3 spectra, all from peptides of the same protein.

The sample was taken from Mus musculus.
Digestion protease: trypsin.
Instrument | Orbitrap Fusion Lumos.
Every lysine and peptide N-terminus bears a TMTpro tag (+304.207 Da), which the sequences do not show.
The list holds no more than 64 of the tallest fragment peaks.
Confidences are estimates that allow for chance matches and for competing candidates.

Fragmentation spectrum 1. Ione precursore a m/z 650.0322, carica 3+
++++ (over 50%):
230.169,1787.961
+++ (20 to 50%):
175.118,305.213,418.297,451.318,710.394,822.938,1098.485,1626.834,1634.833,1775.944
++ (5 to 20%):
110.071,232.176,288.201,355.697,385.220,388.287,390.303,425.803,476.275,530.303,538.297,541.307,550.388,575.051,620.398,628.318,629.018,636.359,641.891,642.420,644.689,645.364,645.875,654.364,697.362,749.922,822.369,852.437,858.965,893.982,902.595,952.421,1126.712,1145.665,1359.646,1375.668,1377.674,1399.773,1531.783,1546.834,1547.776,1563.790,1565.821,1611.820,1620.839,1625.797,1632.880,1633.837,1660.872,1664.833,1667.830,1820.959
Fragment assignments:
y1 +R 175.118
y2 +L 288.201
y4 +QN 530.303
y6 +M(diox)E 822.369
y8 +FE 1098.485
b1 +I 418.297
b2^2 +K 425.803
b4 +FE 1126.712
b5^2 +M(diox) 645.364
b7 +EQ 1546.834
b8 +N 1660.872
y3-17 385.220
b5-18^2 636.359
a1 390.303
a8 1632.880
tag ion 305.213
Top candidate: IKFEM(diox)EQNLR, fairly high, 90%

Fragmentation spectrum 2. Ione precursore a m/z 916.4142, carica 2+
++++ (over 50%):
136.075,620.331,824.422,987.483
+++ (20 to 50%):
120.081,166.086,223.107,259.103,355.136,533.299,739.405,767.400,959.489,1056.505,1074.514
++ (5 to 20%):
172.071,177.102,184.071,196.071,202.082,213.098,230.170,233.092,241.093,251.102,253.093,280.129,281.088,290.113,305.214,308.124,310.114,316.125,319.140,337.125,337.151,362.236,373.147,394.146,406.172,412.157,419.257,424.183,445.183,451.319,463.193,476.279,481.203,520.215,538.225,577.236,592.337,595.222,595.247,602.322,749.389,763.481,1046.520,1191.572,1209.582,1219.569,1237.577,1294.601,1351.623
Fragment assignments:
y1 +F 166.086
y2 +G 223.107
y3 +G 280.129
y4 +G 337.151
y5 +S 424.183
y6 +G 481.203
y7 +G 538.225
y8 +G 595.247
b1 +G 362.236
b2 +G 419.257
b3 +G 476.279
b4 +G 533.299
b5 +S 620.331
b6 +F 767.400
b7 +G 824.422
b8 +Y 987.483
b9 +S 1074.514
b10 +Y 1237.577
b11 +G 1294.601
b12 +G 1351.623
y4-18 319.140
y5-18 406.172
y6-18 463.193
y7-18 520.215
y8-18 577.236
b5-18 602.322
b6-18 749.389
b9-18 1056.505
b10-18 1219.569
a5 592.337
a6 739.405
a8 959.489
a9 1046.520
a10 1209.582
internal-GGG 172.071
internal-GGS-18 184.071
internal-GGS 202.082
internal-YS-18 233.092
internal-YS 251.102
internal-GGGS 259.103
internal-GYS-18 290.113
internal-GYS 308.124
F immonium 120.081
Y immonium 136.075
tag ion 305.214
Top candidate: GGGGSFGYSYGGGSGGGF, high, 99%

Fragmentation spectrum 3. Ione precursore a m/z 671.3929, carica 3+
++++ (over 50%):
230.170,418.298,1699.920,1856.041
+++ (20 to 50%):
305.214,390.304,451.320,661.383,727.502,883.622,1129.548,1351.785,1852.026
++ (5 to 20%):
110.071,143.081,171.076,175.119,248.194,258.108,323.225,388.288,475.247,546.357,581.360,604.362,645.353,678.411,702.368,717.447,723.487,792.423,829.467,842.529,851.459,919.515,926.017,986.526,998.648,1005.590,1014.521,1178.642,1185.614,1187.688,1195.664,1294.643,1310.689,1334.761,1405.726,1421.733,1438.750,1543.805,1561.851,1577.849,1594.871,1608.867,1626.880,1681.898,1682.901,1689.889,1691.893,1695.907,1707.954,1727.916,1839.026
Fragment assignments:
y1 +K 451.320
y2 +K 883.622
y3 +D 998.648
y4^2 +Y 581.360
y5 +W(kyn) 1351.785
y7 +QD 1594.871
b1 +I 418.298
b2 +Q 546.357
b3 +D 661.383
b4 +W(kyn) 851.459
b5 +Y 1014.521
b6 +D 1129.548
b7 +K 1561.851
y5-17 1334.761
y7-17 1577.849
a1 390.304
a5 986.526
tag ion 305.214
Top candidate: IQDW(kyn)YDKK, fairly high, 90%

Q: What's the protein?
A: Keratin, type I cytoskeletal 9 (KRT9, P35527, Homo sapiens).

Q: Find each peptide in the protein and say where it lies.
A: GGGGSFGYSYGGGSGGGF (64-81), IQDWYDKK (185-192), IKFEMEQNLR (241-250).

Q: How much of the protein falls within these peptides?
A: The sequence coverage is 36 of 623 residues, equal to 6%.